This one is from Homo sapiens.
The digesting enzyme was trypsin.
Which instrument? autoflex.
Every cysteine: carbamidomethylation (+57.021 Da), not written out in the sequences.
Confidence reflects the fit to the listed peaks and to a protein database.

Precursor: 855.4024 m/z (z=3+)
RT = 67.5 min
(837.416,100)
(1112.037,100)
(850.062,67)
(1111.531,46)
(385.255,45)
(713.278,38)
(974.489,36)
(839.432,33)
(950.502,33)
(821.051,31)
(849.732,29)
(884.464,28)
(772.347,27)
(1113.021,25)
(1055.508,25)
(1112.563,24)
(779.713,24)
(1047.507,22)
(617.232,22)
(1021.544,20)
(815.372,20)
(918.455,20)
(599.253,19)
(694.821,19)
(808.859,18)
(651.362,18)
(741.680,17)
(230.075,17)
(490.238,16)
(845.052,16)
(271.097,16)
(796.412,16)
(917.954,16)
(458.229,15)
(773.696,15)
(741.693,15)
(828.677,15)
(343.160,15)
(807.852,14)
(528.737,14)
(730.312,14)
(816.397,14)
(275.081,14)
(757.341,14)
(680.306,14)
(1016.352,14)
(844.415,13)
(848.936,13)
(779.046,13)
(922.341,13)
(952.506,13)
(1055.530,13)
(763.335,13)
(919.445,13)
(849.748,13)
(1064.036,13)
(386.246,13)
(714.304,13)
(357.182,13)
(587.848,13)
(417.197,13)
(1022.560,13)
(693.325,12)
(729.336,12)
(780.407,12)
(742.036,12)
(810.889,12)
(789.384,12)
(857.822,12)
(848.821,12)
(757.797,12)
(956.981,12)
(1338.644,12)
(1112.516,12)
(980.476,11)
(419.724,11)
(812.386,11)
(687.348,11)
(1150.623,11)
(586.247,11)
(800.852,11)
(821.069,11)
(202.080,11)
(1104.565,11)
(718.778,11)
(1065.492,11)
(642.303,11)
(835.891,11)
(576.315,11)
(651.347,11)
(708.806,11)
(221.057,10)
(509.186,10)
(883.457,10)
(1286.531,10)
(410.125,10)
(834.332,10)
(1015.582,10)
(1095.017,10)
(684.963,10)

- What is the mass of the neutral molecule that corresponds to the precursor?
  2563.185 Da, which is the difference m/z − 1.00728 multiplied by 3.

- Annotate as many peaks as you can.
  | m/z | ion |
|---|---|
| 837.416 | y7 |
| 1112.037 | y18^2 13C |
| 850.062 | p-NH3^3 13C |
| 1111.531 | y18^2 |
| 385.255 | y3 |
| 713.278 | b6-NH3 |
| 974.489 | y16^2 |
| 950.502 | y8 |
| 849.732 | p-NH3^3 |
| 772.347 | b12^2 |
| 617.232 | b5 |
| 1021.544 | y9 |
| 918.455 | y15^2 13C |
| 651.362 | y5 |
| 230.075 | b2 |
| 917.954 | y15^2 |
| 343.160 | b3 |
| 807.852 | b13^2 |
| 730.312 | b6 |
| 844.415 | y14^2 |
| 779.046 | y19^3 |
| 763.335 | b12-H2O^2 |
| 780.407 | y6 |
| 202.080 | a2 |
| 835.891 | y14-NH3^2 |

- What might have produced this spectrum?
  - DNINCLFQHCIQALGEEHPIR: 0.99